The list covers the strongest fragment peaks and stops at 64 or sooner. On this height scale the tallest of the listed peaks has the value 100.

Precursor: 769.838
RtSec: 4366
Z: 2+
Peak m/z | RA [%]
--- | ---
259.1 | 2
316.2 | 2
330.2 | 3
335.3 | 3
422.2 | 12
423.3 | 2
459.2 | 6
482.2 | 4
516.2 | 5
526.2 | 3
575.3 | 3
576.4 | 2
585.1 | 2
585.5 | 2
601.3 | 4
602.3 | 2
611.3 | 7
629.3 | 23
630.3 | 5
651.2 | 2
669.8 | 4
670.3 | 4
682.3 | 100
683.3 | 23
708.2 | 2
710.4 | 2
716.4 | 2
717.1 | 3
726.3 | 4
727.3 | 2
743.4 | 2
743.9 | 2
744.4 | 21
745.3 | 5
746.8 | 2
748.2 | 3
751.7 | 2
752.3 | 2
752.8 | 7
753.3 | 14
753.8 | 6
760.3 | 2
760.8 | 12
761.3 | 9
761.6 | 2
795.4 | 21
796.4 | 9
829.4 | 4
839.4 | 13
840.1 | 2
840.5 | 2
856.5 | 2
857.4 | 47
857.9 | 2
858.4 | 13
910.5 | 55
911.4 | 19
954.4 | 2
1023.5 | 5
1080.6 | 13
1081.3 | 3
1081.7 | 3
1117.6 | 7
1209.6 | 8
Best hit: AEEEGIDLPYSC[Carbamidomethyl]R
ID confidence: almost certain, 99%
Backbone bonds with an ion: 10 of 12 | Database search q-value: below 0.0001 | Organism: Prymnesium parvum | Order taken from the database: A1-E2, C12-R13
Peak annotations:
335.3 y2
422.2 y3
682.3 y5
795.4 y6
910.5 y7
1023.5 y8
1080.6 y9
1209.6 y10
669.8 y11++
330.2 b3
459.2 b4
516.2 b5
629.3 b6
744.4 b7
857.4 b8
954.4 b9
1117.6 b10
611.3 b6-H2O
726.3 b7-H2O
839.4 b8-H2O
716.4 a7
829.4 a8
760.8 precursor-H2O++
423.3 y3 iso1
630.3 b6 iso1
683.3 y5 iso1
727.3 b7-H2O iso1
745.3 b7 iso1
796.4 y6 iso1
911.4 y7 iso1

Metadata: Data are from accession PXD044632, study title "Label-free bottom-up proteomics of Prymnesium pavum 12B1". Sample origin: Prymnesium parvum. Conditions of this sample: strain: 12B1; material: lyophilized cell pellet; extract: tryptic peptides (urea/SDS lysate). The enzyme used for digestion was trypsin. Recorded with CID fragmentation (instrument: Orbitrap Fusion). Fragments were measured at unit resolution, so match them within 0.5 m/z.